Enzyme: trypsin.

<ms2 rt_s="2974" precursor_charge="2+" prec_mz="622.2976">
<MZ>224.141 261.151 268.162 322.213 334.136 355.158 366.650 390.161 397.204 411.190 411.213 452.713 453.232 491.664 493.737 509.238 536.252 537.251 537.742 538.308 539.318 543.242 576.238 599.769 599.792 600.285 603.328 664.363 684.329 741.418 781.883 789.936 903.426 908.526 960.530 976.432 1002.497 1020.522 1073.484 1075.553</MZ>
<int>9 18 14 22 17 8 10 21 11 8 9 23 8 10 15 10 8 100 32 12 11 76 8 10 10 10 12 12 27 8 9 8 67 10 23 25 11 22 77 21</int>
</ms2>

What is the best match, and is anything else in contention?
#1 [Carbamidomethyl]-LPEYFFENK	fairly high, 85%

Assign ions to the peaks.
y2 at 261.151 | b2 at 268.162 | PEY internal at 390.161 | b3 at 397.204 | y8^2+ at 537.251 | y5 at 684.329 | y7 at 976.432 | y8 at 1073.484

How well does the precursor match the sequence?
Theoretical m/z = 622.3033, thus error = -9.2 ppm.

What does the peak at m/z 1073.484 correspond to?
The signal at m/z 1073.484 corresponds to y8, namely the last 8 residues (PEYFFENK), charge 1+.

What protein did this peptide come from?
Fanconi anemia group D2 protein (FANCD2, Q9BXW9), residues 157 to 165.